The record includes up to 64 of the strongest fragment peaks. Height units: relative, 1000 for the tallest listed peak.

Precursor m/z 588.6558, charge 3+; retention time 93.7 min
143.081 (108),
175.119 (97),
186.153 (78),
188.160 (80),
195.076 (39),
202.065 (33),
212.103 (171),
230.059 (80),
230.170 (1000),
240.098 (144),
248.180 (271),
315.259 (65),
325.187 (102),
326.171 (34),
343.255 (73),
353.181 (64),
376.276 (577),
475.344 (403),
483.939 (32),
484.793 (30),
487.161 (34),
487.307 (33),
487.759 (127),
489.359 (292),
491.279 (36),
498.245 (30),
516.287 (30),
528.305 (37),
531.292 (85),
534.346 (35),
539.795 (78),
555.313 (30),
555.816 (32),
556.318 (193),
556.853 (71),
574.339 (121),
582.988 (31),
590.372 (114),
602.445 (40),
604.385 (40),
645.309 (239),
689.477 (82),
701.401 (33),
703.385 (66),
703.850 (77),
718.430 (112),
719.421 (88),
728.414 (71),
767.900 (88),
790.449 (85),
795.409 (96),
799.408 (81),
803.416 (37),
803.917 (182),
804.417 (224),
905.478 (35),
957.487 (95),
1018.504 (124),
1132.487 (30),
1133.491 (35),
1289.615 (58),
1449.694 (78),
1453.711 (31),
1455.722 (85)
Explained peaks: [(376.276, "y1 +K(+229.16)"), (475.344, "y2 +V"), (590.372, "y3 +D"), (719.421, "y4 +E"), (790.449, "y5 +A"), (905.478, "y6 +D"), (531.292, "y7 2+ +R"), (343.255, "b1 +(+229.16)-L"), (487.307, "b3 +GS"), (574.339, "b4 +S"), (703.385, "b5 +E"), (487.759, "b7 2+ +RD"), (1289.615, "b10 +AED"), (645.309, "b10 2+"), (701.401, "y4-H2O"), (957.487, "b7-NH3"), (315.259, "a1"), (230.170, "cleaved tag")]
Ranked matches:
* (+229.16)-LGSSERDAEDVK(+229.16) | 0.99
Chemical formula: C68[13C]8H128N18[15N]2O27 | Calculated monoisotopic mass: 1762.9467 Da | Mass error: -0.6 ppm | Protein: Serine/threonine-protein kinase N1 (PKN1, Q16512) | Taxon: Homo sapiens | Order not fixed by the main ion series: G2-S3

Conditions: Sample organism: Homo sapiens. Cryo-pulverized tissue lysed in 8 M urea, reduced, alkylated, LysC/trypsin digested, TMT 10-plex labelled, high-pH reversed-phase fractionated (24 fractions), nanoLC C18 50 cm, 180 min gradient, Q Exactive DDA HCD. Conditions of this sample: material: lung tissue; clinical group: never-smoker lung adenocarcinoma without EGFR or ALK alteration; extract: tryptic peptides, high-pH reversed-phase fraction, global proteome; fraction: 3. Proteins were cut into peptides with trypsin. Peptides were fragmented with HCD and the spectra were recorded on Q Exactive.